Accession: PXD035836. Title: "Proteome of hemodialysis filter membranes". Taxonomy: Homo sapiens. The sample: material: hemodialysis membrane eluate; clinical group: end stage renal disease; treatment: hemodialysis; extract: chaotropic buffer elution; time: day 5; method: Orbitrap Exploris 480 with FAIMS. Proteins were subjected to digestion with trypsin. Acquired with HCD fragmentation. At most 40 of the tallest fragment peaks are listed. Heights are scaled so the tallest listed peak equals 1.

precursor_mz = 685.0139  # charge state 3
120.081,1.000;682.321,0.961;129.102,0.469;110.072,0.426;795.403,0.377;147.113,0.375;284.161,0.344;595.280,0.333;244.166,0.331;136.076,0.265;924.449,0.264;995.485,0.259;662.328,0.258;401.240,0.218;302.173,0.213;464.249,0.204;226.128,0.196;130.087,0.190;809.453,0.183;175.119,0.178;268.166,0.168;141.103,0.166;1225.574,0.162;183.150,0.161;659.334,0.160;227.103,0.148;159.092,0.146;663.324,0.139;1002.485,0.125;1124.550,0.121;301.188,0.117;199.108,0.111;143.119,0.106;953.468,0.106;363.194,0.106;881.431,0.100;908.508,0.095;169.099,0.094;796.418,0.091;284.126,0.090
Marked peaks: 175.119 [y1], 464.249 [y4], 682.321 [y6], 795.403 [y7], 924.449 [y8], 995.485 [y9], 1225.574 [y11], 302.173 [b3], 401.240 [b4], 284.161 [b3-H2O]
What it could be:
  STLVLGEGATEAEISMTSTR (prob. 0.99)
PTMs: none
Intensity explained: 33%
Source protein: Protein AMBP (AMBP, P02760)
Location: 66-85
Organism: Homo sapiens
Cleavage: one end was not made by the enzyme